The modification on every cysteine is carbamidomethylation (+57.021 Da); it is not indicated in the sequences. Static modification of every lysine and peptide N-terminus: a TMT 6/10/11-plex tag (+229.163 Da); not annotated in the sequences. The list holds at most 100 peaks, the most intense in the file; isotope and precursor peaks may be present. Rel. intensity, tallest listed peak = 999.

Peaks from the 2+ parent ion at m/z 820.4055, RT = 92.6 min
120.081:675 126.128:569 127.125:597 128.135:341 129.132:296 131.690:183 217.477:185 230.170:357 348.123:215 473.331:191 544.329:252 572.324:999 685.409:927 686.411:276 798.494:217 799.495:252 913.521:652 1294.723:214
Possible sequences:
#1 VNELLDQSFNTM 75%
Neutral mass: 1638.796 Da
Peak labels:
immonium F 120.081
reporter ion 126.128
reporter ion 127.125
reporter ion 128.135
reporter ion 129.132
cleaved tag 230.170
y3-NH3 348.123
a3 544.329
b3 572.324
b4 685.409
b4+i 686.411
b5 798.494
b6 913.521

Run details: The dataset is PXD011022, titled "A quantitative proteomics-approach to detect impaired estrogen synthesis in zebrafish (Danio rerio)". The sample derives from Danio rerio. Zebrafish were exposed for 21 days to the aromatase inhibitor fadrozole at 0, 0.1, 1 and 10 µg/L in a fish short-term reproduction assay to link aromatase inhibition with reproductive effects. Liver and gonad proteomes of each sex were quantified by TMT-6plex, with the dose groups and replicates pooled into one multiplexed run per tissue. Recorded for this sample: material: liver; time: 21 days exposure. The proteins had been digested by trypsin. The mass spectrometer used for acquisition was Q Exactive.